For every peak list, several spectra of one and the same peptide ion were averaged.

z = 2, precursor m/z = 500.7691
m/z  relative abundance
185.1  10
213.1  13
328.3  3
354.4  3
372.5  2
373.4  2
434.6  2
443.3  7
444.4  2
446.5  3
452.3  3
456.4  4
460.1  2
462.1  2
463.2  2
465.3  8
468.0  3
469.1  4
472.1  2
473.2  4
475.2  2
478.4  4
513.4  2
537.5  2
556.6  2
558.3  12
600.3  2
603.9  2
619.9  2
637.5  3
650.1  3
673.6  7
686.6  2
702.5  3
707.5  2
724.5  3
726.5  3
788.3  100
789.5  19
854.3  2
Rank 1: LVDDPNSLK - secure
Elemental formula: C43H73N11O16 | Intensity explained: 53% | Bond coverage: 3 of 8 | Protein match: Histidine protein methyltransferase 1 (SPAC1071.05, Q9UTQ8) | Position in protein: 294-302 | Taxon: Schizosaccharomyces pombe
Marked peaks:
m/z 558.3: y5+
m/z 788.3: y7+
m/z 213.1: b2+
m/z 328.3: b3+
m/z 185.1: a2+

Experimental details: The sample material stems from Schizosaccharomyces pombe. Fragmented by CID. Fragment tolerance: 0.5 m/z.